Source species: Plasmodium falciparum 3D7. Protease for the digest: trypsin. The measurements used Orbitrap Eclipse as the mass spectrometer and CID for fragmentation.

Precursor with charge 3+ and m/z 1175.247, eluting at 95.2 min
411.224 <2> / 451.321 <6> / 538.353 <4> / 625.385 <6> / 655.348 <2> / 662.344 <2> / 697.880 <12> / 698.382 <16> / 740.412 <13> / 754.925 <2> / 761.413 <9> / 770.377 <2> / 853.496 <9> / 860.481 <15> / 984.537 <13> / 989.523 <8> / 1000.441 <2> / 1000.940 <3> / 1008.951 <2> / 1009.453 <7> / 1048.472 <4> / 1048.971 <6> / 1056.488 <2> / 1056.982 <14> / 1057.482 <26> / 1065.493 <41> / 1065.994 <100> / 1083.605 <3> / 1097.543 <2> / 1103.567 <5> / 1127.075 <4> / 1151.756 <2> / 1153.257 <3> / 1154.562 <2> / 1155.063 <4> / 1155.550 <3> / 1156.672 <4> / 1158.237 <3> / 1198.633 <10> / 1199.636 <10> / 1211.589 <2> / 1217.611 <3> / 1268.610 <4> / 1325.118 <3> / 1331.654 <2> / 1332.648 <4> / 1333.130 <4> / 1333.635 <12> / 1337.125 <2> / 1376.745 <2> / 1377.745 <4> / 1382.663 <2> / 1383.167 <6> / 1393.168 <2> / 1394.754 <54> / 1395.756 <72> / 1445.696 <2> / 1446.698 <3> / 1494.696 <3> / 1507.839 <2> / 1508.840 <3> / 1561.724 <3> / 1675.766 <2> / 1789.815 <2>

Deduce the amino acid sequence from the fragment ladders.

A precursor at m/z 1175.247 with charge 3+ means a neutral mass of 3522.719 Da.

Beginning at water plus a proton (19.018), read the y ions from the C-terminus:
y1 451.321: +432.303 = K(+304.21)
y2 538.353: +87.032 = S
y3 625.385: +87.032 = S
y4 740.412: +115.027 = D
y5 853.496: +113.084 = L/I
y6 984.537: +131.041 = M
y7 1083.605: +99.068 = V
y8 1198.633: +115.028 = D
y10 1394.754: +196.121 = a gap, perhaps P + V
y11 1507.839: +113.085 = L/I
The last y ion falls 2015.89 short of MH+, which corresponds to residues left unassigned

b series, N-terminal end first, starting from the mass of a proton (1.007):
b? 662.344: +661.337 = residues left unassigned
b? 761.413: +99.069 = V
b? 860.481: +99.068 = V
b? 989.523: +129.042 = E
b? 1103.567: +114.044 = N
b? 1217.611: +114.044 = N
b? 1331.654: +114.043 = N
b? 1445.696: +114.042 = N

Between the cleavages of b 1445.696 and y 1507.839, by the precursor mass: 571.20 = residues left unassigned

Result: [661.337]VVENNNN[571.20]L[196.121]DVMLDSSK[TMTpro], incomplete where a mass is shown. I and L are not distinguished.

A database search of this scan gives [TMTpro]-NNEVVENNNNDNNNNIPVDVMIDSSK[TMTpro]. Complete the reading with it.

Gap 661.337 -> [TMTpro]-NNE (661.336)
Gap 571.20 -> DNNNN (571.199)
Gap 196.121 -> PV (196.121)
Whole peptide: calculated 3522.714 Da, measured 3522.719.

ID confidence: 99%
Fragment assignments: 411.224 is int PVDV, 451.321 is y1, 538.353 is y2, 625.385 is y3, 655.348 is int PVDVMI, 662.344 is b3, 697.880 is y10++, 698.382 is y10++ isotope, 740.412 is y4, 761.413 is b4, 853.496 is y5, 860.481 is b5, 984.537 is y6, 989.523 is b6, 1083.605 is y7, 1103.567 is b7, 1198.633 is y8, 1199.636 is y8 isotope, 1217.611 is b8, 1331.654 is b9, 1332.648 is b9 isotope, 1376.745 is y10-H2O, 1394.754 is y10, 1395.756 is y10 isotope, 1445.696 is b10, 1446.698 is b10 isotope, 1507.839 is y11, 1508.840 is y11 isotope